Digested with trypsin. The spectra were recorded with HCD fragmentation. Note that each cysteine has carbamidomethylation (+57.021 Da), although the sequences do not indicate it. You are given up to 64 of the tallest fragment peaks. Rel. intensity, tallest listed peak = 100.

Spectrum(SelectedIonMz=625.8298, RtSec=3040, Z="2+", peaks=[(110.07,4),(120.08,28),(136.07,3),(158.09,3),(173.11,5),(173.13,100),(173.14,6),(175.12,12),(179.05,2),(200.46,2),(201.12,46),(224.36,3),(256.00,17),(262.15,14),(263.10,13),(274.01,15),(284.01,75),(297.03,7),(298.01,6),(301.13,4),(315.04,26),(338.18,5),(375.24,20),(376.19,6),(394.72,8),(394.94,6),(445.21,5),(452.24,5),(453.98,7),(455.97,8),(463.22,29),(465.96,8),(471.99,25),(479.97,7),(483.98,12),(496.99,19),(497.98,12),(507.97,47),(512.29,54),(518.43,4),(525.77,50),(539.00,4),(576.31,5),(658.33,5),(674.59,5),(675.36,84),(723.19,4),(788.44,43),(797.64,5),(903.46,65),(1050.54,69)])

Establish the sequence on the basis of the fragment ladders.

With m/z 625.8298 and charge 2+, the precursor has a neutral mass of 1249.645 Da.

Beginning at water plus a proton (19.018), read the y ions from the C-terminus:
y1 175.12: +156.10 = R
y2 262.15: +87.03 = S
y3 375.24: +113.09 = L/I
y4 512.29: +137.05 = H
y5 675.36: +163.07 = Y
y6 788.44: +113.08 = L/I
y7 903.46: +115.02 = D
y8 1050.54: +147.08 = F
Subtracting the last y ion from MH+: 200.11 = maybe L/I + S, or T + V; order not shown

b-ion series, N-terminus onward, starting at 1.007 (a proton):
b2 201.12: +200.11 = maybe L/I + S, or T + V; order not shown
b4 463.22: +262.10 = maybe D + F, or M + M; order not shown
b5 576.31: +113.09 = L/I

The steps fix (200.11 Da)FDLYHLSR, where a mass stands for residues that they leave open. Leu and Ile weigh the same, so both are written L.

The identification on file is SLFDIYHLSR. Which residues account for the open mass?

SL weighs 200.116, for the gap of 200.11.
Its calculated mass is 1249.646 Da, and the precursor gives 1249.645.

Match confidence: 99%
Peak assignments: 110.07 [H immonium], 120.08 [F immonium], 136.07 [Y immonium], 158.09 [y1-NH3], 173.13 [a2], 175.12 [y1], 201.12 [b2], 262.15 [y2], 263.10 [internal-FD], 301.13 [internal-YH], 338.18 [y5(2+)], 375.24 [y3], 376.19 [internal-LFD], 394.72 [y6(2+)], 445.21 [b4-H2O], 452.24 [y7(2+)], 463.22 [b4], 512.29 [y4], 525.77 [y8(2+)], 576.31 [b5], 658.33 [y5-NH3], 675.36 [y5], 788.44 [y6], 903.46 [y7], 1050.54 [y8]